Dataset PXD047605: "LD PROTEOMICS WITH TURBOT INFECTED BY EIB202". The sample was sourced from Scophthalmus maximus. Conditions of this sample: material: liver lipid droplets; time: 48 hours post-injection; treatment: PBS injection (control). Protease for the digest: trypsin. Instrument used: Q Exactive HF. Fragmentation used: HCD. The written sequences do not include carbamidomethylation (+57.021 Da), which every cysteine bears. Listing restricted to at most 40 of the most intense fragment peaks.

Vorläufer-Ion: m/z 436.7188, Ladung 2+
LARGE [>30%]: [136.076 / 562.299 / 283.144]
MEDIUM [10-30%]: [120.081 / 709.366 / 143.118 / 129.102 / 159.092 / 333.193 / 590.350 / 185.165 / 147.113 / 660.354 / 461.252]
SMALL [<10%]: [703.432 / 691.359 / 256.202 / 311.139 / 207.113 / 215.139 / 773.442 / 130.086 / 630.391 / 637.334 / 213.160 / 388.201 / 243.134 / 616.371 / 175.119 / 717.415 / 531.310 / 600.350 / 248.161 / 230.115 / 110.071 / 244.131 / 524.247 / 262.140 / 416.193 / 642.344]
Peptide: YFTGAWK (very strong)
Elemental formula: C44H57N9O10
Theoretical neutral mass: 871.4228 Da
Precursor error: +0.2 ppm
Explained intensity: 69%
Bond coverage: 5 of 6
Residues whose order the peaks leave open: G4-A5
What each peak is:
- 120.081: imm. F
- 129.102: y_1-H2O+
- 130.086: y_1-NH3+
- 136.076: imm. Y
- 147.113: y_1+
- 159.092: imm. W
- 230.115: internal TGA
- 283.144: a_2+
- 311.139: b_2+
- 333.193: y_2+
- 416.193: internal TGAW
- 461.252: y_4+
- 562.299: y_5+
- 691.359: y_6-H2O+
- 709.366: y_6+